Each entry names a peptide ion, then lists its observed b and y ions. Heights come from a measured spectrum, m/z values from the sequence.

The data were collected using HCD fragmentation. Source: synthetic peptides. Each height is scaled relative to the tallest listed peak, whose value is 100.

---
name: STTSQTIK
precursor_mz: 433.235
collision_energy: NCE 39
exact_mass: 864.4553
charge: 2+
MZ: [147.11, 189.09, 260.20, 361.24, 489.30, 576.34, 677.38]
h: [100, 47, 35, 38, 6, 45, 49]
annotation: ["y1+", "b2+", "y2+", "y3+", "y4+", "y5+", "y6+"]

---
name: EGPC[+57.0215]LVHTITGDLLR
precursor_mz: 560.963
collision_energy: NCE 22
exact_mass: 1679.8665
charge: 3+
MZ: [175.12, 187.07, 287.17, 288.20, 337.70, 394.24, 401.29, 444.76, 447.71, 513.29, 516.31, 562.82, 573.34, 619.37, 640.80, 674.38, 699.38, 747.91, 776.42, 787.47, 793.37, 888.51, 1007.50]
h: [3, 2, 1, 3, 23, 1, 6, 1, 3, 42, 6, 86, 42, 98, 1, 100, 19, 19, 3, 8, 1, 11, 1]
annotation: ["y1+", "b2+", "y5++", "y2+", "y6++", "y7++", "y3+", "y8++", "b8++", "y9++", "y4+", "y10++", "y5+", "y11++", "b12++", "y6+", "y12++", "y13++", "y14++", "y7+", "b7+", "y8+", "b9+"]

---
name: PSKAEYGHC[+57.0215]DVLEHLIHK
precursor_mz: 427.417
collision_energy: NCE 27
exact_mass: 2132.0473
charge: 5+
MZ: [147.11, 157.10, 185.09, 192.62, 255.67, 257.14, 284.17, 290.81, 313.19, 324.20, 338.67, 344.15, 367.18, 382.49, 384.22, 388.72, 397.26, 415.52, 421.89, 435.71, 445.27, 453.21, 467.57, 486.58, 494.80, 496.23, 510.34, 513.27, 515.72, 540.94, 541.91, 552.31, 573.24, 579.61, 583.95, 607.63, 617.30, 622.77, 632.33, 647.40, 679.31, 700.86, 729.37, 733.35, 743.84, 776.44, 810.90, 812.36, 889.53]
h: [53, 19, 16, 3, 21, 6, 60, 78, 11, 32, 2, 11, 3, 85, 6, 9, 59, 21, 33, 73, 33, 10, 14, 17, 34, 17, 62, 6, 8, 41, 90, 25, 56, 30, 7, 52, 9, 100, 40, 16, 51, 6, 5, 6, 52, 14, 10, 13, 8]
annotation: ["y1+", "b3++", "b2+", "b4++", "y4++", "b5++", "y2+", "b8+++", "b3+", "y5++", "b6++", "b9+++", "b7++", "b10+++", "b4+", "y6++", "y3+", "b11+++", "y10+++", "b8++", "y7++", "b12+++", "y11+++", "y12+++", "y8++", "b13+++", "y4+", "b5+", "b9++", "y13+++", "b14+++", "y9++", "b10++", "b15+++", "y14+++", "y15+++", "b16+++", "b11++", "y10++", "y5+", "b12++", "y11++", "y12++", "b7+", "b13++", "y6+", "y13++", "b14++", "y7+"]

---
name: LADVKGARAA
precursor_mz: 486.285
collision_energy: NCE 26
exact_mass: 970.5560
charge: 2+
MZ: [161.09, 185.13, 287.18, 300.16, 317.19, 336.71, 388.23, 394.22, 399.22, 406.24, 429.74, 441.76, 445.25, 527.32, 573.35, 584.34, 655.38, 672.42, 787.44, 858.48]
h: [1, 18, 11, 74, 3, 50, 4, 73, 19, 10, 68, 5, 100, 3, 95, 2, 2, 33, 43, 8]
annotation: ["y2+", "b2+", "y6++", "b3+", "y3+", "y7++", "y4+", "y8++", "b4+", "b8++", "y9++", "b9++", "y5+", "b5+", "y6+", "b6+", "b7+", "y7+", "y8+", "y9+"]

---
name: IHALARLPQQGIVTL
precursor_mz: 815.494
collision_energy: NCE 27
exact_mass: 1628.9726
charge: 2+
MZ: [132.10, 233.15, 251.15, 322.19, 332.22, 435.27, 500.81, 506.31, 564.84, 593.35, 649.89, 662.41, 699.42, 758.95, 775.49, 855.49, 968.58, 1000.61, 1124.68, 1185.69, 1195.72, 1298.77, 1308.80, 1379.84, 1397.84]
h: [2, 18, 47, 29, 5, 8, 2, 4, 10, 100, 96, 15, 72, 10, 29, 13, 4, 11, 8, 9, 10, 17, 13, 36, 11]
annotation: ["y1+", "y2+", "b2+", "b3+", "y3+", "b4+", "b9++", "b5+", "b10++", "b11++", "b12++", "b6+", "b13++", "y14++", "b7+", "y8+", "y9+", "b9+", "y10+", "b11+", "y11+", "b12+", "y12+", "y13+", "b13+"]

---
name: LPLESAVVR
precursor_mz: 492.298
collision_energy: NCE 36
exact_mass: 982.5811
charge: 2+
MZ: [175.12, 211.14, 274.19, 324.23, 373.26, 435.76, 444.29, 453.27, 531.32, 611.34, 660.37, 773.45, 870.50]
h: [11, 35, 3, 1, 5, 27, 8, 2, 47, 1, 100, 88, 25]
annotation: ["y1+", "b2+", "y2+", "b3+", "y3+", "y8++", "y4+", "b4+", "y5+", "b6+", "y6+", "y7+", "y8+"]

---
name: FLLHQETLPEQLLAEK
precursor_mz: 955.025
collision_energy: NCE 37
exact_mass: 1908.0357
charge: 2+
MZ: [147.11, 261.16, 276.16, 347.19, 374.24, 460.28, 464.26, 491.77, 511.30, 540.30, 573.36, 604.82, 639.36, 668.85, 701.42, 725.39, 768.40, 768.41, 817.45, 830.46, 869.45, 927.51, 982.54, 1040.60, 1079.59, 1141.65, 1208.63, 1270.69, 1336.69, 1398.75, 1449.77, 1535.81]
h: [67, 77, 48, 97, 5, 76, 2, 2, 62, 7, 36, 4, 47, 5, 17, 5, 48, 48, 5, 7, 47, 82, 100, 10, 2, 11, 23, 13, 14, 7, 4, 4]
annotation: ["y1+", "b2+", "y2+", "y3+", "b3+", "y4+", "y8++", "b8++", "b4+", "b9++", "y5+", "b10++", "b5+", "b11++", "y6+", "b12++", "b6+", "y13++", "b14++", "y7+", "b7+", "y8+", "b8+", "y9+", "b9+", "y10+", "b10+", "y11+", "b11+", "y12+", "b12+", "y13+"]

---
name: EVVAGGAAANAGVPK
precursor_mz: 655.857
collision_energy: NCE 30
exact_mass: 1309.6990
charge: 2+
MZ: [147.11, 229.12, 244.17, 328.19, 343.23, 364.21, 399.22, 399.73, 400.26, 456.25, 456.75, 471.29, 492.27, 541.80, 584.30, 585.34, 655.34, 656.37, 726.38, 727.41, 798.45, 855.47, 911.46, 912.49, 968.48, 983.53, 1067.55, 1082.60]
h: [4, 100, 71, 40, 4, 1, 9, 1, 8, 3, 2, 6, 3, 3, 5, 11, 3, 20, 1, 24, 10, 19, 1, 64, 1, 49, 1, 15]
annotation: ["y1+", "b2+", "y2+", "b3+", "y3+", "y8++", "b4+", "y9++", "y4+", "b5+", "y11++", "y5+", "y12++", "y13++", "b7+", "y6+", "b8+", "y7+", "b9+", "y8+", "y9+", "y10+", "b11+", "y11+", "b12+", "y12+", "b13+", "y13+"]

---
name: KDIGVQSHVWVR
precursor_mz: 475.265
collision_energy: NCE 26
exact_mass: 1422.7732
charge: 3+
MZ: [175.12, 244.13, 274.19, 280.17, 321.18, 348.70, 357.21, 392.22, 414.23, 433.23, 456.25, 460.27, 482.76, 505.78, 513.30, 534.29, 559.34, 575.80, 590.83, 625.34, 641.36, 648.35, 696.39, 728.39, 783.43, 865.45, 911.48, 1010.55, 1067.57]
h: [9, 7, 4, 1, 1, 8, 7, 6, 1, 16, 8, 38, 7, 7, 5, 49, 30, 2, 51, 3, 2, 100, 11, 6, 16, 4, 14, 1, 6]
annotation: ["y1+", "b2+", "y2+", "y4++", "b6++", "y5++", "b3+", "y6++", "b4+", "b8++", "y7++", "y3+", "b9++", "y8++", "b5+", "y9++", "y4+", "b10++", "y10++", "b11++", "b6+", "y11++", "y5+", "b7+", "y6+", "b8+", "y7+", "y8+", "y9+"]

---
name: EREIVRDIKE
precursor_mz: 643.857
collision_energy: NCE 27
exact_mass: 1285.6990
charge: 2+
MZ: [148.06, 276.16, 286.15, 389.24, 392.23, 415.19, 449.74, 506.28, 570.33, 579.34, 759.44, 872.52, 898.47, 1001.56]
h: [7, 3, 4, 7, 2, 15, 32, 3, 100, 65, 3, 4, 3, 6]
annotation: ["y1+", "y2+", "b2+", "y3+", "b6++", "b3+", "b7++", "b8++", "b9++", "y9++", "y6+", "y7+", "b7+", "y8+"]

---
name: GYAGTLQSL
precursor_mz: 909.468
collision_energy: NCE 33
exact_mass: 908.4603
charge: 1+
MZ: [132.10, 219.13, 221.09, 292.13, 347.19, 349.15, 450.20, 563.28, 691.34, 778.37]
h: [64, 27, 100, 79, 90, 56, 93, 48, 19, 11]
annotation: ["y1+", "y2+", "b2+", "b3+", "y3+", "b4+", "b5+", "b6+", "b7+", "b8+"]

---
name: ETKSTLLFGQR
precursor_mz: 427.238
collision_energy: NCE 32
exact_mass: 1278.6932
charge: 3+
MZ: [175.12, 254.14, 303.18, 360.20, 387.22, 507.27, 547.27, 575.83, 620.35, 660.36, 773.44]
h: [45, 5, 5, 55, 2, 100, 5, 2, 25, 10, 3]
annotation: ["y1+", "y4++", "y2+", "y3+", "b7++", "y4+", "b5+", "y10++", "y5+", "b6+", "b7+"]

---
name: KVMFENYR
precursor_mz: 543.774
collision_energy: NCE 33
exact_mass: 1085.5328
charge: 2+
MZ: [175.12, 228.17, 338.18, 359.21, 364.67, 430.19, 452.23, 479.73, 506.28, 581.27, 635.32, 728.34, 749.37, 859.38, 958.45]
h: [8, 6, 2, 3, 1, 1, 9, 1, 1, 11, 1, 31, 1, 100, 44]
annotation: ["y1+", "b2+", "y2+", "b3+", "y5++", "y6++", "y3+", "y7++", "b4+", "y4+", "b5+", "y5+", "b6+", "y6+", "y7+"]